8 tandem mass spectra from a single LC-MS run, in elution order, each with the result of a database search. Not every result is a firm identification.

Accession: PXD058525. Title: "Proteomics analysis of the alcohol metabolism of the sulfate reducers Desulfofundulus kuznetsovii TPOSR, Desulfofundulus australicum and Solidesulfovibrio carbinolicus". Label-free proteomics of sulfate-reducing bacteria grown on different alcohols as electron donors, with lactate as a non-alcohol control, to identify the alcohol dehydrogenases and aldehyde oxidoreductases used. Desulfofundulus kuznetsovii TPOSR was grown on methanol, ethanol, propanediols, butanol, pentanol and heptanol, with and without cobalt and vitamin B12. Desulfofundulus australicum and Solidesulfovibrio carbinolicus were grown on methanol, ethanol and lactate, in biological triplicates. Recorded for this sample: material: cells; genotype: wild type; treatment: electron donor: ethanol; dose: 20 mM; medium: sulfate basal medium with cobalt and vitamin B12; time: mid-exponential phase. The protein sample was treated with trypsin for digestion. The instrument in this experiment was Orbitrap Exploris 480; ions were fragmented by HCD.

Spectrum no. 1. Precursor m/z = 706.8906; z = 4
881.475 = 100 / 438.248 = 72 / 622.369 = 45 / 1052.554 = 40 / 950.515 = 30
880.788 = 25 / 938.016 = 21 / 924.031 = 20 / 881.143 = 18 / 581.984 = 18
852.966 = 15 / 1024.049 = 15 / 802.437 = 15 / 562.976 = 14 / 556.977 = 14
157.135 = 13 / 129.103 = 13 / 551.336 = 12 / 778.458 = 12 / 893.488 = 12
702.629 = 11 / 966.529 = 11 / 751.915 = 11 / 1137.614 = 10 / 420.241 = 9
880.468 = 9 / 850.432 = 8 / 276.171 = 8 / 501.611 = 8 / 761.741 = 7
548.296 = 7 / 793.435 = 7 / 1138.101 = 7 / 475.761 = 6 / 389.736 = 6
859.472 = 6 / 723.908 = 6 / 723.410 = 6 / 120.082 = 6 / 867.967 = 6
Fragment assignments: b16²⁺ (881.475); y4 (438.248); y6 (622.369); b20²⁺ (1052.554); y10 (950.515); b17²⁺ (938.016); b15²⁺ (852.966); b19²⁺ (1024.049); b14²⁺ (802.437); y1-H2O (129.103); y5 (551.336); y8 (778.458); y9 (893.488); precursor-NH3⁴⁺ (702.629); b18²⁺ (966.529); b13²⁺ (751.915); b22²⁺ (1137.614); y4-H2O (420.241); y5²⁺ (276.171); b13³⁺ (501.611); b14-H2O²⁺ (793.435); y10²⁺ (475.761); y8²⁺ (389.736); b12²⁺ 13C (723.908); b12²⁺ (723.410)
Rank 1: RAHQVLLDRENLGTTGIGDGVAIPHGK (confidence 0.90)
Mods: none
Intensity explained: 74%
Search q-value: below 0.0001

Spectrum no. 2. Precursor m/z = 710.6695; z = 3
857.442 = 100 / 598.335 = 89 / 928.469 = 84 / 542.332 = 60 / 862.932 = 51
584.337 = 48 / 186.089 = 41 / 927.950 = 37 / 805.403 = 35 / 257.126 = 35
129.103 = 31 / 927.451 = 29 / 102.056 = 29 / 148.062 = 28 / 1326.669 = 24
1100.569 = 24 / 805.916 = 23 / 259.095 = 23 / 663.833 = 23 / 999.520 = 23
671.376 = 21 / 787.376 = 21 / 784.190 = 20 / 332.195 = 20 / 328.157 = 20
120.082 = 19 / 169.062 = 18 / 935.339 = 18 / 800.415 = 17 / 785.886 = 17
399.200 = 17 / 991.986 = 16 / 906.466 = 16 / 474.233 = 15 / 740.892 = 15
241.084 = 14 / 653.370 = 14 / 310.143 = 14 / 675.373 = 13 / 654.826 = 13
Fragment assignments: b10²⁺ (598.335); b15²⁺ (862.932); b16²⁺ 13C (927.950); b14²⁺ (805.403); b16²⁺ (927.451); imm(E) (102.056); y1 (148.062); y2-H2O (259.095); y8 (935.339); b17²⁺ (991.986); b4 (474.233); b13²⁺ (740.892); b12²⁺ (675.373)
Rank 1: RTTDLRQNPLPGMEDEEE (confidence 0.90)
Mods: none
Intensity explained: 34%
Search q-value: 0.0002

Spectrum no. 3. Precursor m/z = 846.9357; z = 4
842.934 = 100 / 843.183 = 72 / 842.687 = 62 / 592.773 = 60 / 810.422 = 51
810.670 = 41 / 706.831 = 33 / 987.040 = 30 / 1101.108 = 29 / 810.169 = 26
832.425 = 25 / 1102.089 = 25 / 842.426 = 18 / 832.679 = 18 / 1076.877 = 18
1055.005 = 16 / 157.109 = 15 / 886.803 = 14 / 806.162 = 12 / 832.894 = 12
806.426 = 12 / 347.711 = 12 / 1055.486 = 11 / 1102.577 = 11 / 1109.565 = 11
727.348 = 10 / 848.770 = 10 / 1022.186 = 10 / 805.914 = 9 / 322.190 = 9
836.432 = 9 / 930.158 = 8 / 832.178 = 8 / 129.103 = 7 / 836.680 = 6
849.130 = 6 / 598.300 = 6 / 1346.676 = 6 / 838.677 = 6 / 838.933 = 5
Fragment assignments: precursor-NH3⁴⁺ 13C (842.934); precursor-NH3⁴⁺ 13C2 (843.183); precursor-NH3⁴⁺ (842.687); y9²⁺ (592.773); y11²⁺ (706.831); b22²⁺ (987.040); b24²⁺ (1101.108); precursor-H2O⁴⁺ (842.426); y32³⁺ (1076.877); y19²⁺ (1055.005); b28³⁺ (886.803); b7²⁺ (347.711); y5 (727.348); y2 (322.190); y4 (598.300)
Rank 1: RPAAAARPSGAAAKPASGVGIDLDARDDEFERF (confidence 0.90)
Mods: none
Intensity explained: 58%
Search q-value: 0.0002

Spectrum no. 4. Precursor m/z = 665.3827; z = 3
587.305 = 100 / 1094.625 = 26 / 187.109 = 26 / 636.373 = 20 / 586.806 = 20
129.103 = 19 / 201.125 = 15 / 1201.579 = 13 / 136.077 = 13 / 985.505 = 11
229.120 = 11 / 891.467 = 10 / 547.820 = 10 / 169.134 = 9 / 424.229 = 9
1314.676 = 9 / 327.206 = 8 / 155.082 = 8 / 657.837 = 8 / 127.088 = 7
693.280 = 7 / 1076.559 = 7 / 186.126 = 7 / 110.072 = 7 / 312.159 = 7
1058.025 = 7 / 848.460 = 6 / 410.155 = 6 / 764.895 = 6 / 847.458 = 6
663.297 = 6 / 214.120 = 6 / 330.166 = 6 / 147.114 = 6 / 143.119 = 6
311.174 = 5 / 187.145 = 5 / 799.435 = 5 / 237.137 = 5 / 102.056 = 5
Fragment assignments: b6 (587.305); y10 (1094.625); y1-H2O (129.103); a2 (201.125); b2 (229.120); y10²⁺ (547.820); b3-H2O (312.159); b3 (330.166); y1 (147.114); imm(E) (102.056)
Rank 1: VETLSGTVIPVDNPSKLPK (confidence 0.90)
Mods: none
Intensity explained: 43%
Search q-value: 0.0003

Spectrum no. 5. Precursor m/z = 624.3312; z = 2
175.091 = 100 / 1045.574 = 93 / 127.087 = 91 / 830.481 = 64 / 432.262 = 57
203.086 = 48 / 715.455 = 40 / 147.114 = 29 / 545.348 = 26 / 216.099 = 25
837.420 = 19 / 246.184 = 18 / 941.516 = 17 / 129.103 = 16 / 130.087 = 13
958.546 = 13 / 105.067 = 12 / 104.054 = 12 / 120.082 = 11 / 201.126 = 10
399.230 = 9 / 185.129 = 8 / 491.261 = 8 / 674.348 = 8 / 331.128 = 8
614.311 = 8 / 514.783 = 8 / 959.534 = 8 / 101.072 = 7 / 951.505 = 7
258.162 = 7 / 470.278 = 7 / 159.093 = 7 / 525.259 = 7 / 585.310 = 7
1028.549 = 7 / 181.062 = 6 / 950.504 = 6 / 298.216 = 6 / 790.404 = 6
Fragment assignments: a2 (175.091); y9 (1045.574); y7 (830.481); y3 (432.262); b2 (203.086); y6 (715.455); y1 (147.114); y4 (545.348); internal SQ (216.099); y2 (246.184); y8-NH3 (941.516); y1-H2O (129.103); y1-NH3 (130.087); y8 (958.546); imm(M) (104.054); internal DGLI (399.230); internal SQD (331.128); y9-NH3²⁺ (514.783); imm(Q) (101.072); internal GLIW (470.278); imm(W) (159.093); y9-NH3 (1028.549)
Rank 1: AMSQDGLIWVK (confidence 0.99)
Mods: none
Intensity explained: 73%
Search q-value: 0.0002

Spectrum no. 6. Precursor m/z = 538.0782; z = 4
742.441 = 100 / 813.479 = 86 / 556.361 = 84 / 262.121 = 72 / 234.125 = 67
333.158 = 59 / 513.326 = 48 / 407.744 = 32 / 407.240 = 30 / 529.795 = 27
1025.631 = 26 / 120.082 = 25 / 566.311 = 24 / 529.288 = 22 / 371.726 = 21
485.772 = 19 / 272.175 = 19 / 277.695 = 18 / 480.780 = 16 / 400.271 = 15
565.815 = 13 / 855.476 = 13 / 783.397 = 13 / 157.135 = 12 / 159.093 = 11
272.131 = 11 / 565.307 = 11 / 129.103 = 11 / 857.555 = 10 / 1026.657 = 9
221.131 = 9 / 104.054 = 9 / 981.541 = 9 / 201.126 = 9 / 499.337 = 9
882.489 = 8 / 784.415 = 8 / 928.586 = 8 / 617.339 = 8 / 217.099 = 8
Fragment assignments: y10²⁺ (513.326); y10 (1025.631); b8 (855.476); a2 (157.135); y1-H2O (129.103); y8 (857.555); y9 (928.586)
Rank 1: AIRQLSADVGIPAGLIELGKK (confidence 0.60)

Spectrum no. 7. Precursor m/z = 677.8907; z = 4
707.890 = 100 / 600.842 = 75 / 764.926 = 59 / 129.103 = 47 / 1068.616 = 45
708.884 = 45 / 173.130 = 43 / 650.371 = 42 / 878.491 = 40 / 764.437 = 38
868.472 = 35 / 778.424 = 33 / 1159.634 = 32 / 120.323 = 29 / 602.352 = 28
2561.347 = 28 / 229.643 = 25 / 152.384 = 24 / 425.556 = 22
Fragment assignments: y13²⁺ (707.890); y11²⁺ (600.842); y1-H2O (129.103); b10 (1068.616); a2 (173.130); y12²⁺ (650.371); y16²⁺ (878.491); y14²⁺ (764.437)
Rank 1: SLDVKPTIVDLLDVGASLARQELQK (confidence 0.60)

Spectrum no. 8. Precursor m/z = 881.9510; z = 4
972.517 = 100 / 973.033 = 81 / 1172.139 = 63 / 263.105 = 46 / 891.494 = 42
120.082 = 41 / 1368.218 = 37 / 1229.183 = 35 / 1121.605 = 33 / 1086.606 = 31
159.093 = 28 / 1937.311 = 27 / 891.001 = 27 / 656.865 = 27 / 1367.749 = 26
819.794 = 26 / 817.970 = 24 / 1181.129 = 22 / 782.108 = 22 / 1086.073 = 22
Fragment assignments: y16²⁺ (972.517); y20²⁺ (1172.139); b2 (263.105); imm(F) (120.082); y19²⁺ (1121.605); imm(W) (159.093); y15²⁺ (891.001); y11²⁺ (656.865); y18²⁺ (1086.073)
Rank 1: FDAGDWVDYLTANIYFALHDEVLRESLVPR (confidence 0.60)